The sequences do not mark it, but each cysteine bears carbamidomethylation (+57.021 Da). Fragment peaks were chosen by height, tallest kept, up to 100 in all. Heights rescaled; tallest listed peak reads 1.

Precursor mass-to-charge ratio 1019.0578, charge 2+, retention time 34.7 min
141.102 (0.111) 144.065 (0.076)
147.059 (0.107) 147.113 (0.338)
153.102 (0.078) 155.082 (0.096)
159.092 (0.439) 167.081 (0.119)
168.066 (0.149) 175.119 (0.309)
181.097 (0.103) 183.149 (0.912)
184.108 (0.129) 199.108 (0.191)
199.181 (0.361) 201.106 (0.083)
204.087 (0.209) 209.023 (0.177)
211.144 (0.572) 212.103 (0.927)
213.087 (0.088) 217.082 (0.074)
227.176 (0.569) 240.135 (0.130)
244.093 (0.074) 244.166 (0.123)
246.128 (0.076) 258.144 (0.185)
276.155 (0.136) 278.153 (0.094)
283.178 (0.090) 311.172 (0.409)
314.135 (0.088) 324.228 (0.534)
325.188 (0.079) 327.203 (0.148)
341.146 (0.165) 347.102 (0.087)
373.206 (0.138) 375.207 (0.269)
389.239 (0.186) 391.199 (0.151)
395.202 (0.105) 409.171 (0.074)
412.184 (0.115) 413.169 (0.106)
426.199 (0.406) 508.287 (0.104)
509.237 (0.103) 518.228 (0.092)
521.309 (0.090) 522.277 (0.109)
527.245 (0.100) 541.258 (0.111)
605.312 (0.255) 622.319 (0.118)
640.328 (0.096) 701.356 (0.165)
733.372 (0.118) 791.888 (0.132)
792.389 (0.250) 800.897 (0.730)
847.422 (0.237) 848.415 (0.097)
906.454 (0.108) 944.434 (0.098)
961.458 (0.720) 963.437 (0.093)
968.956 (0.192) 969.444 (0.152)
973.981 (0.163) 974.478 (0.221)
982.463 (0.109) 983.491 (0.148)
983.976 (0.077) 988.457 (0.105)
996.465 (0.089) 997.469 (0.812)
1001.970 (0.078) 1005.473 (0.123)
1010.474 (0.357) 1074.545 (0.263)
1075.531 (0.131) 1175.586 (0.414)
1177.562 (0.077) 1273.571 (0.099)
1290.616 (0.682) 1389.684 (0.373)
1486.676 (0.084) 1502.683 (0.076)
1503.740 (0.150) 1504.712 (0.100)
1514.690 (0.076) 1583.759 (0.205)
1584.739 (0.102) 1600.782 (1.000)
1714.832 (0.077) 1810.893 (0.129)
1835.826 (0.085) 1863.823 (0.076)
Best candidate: ILPLPNVDTINNQSELEK
Certainty: strong, 90%
Mods: none
Chemical formula: C89H149N23O31
Monoisotopic mass: 2036.0790 Da
Error: +10.8 ppm
Cleavages seen: 15 of 17
Precursor neutral mass: 2036.101 Da
Order not fixed by the main ion series: S14-E15
Marked peaks: 1600.782 (y14); 800.897 (y14^2+); 961.458 (y8); 1290.616 (y11); 227.176 (b2); 324.228 (b3); 1175.586 (y10); 311.172 (internal-PNV); 426.199 (internal-PNVD); 1389.684 (y12); 199.181 (a2); 147.113 (y1); 1074.545 (y9); 605.312 (y5); 792.389 (y14-NH3^2+); 847.422 (y7); 1583.759 (y14-NH3); 389.239 (y3); 258.144 (y2-H2O); 1503.740 (y13); 276.155 (y2); 791.888 (y14-H2O^2+); 1810.893 (y16); 733.372 (y6); 527.245 (internal-PNVDT); 1273.571 (y11-NH3); 944.434 (y8-NH3); 640.328 (internal-PNVDTI); 521.309 (internal-PLPNV); 325.188 (internal-LPN)

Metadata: This one is from Trichuris suis. The peptides come from proteins digested with trypsin. Analysis was carried out on Q Exactive.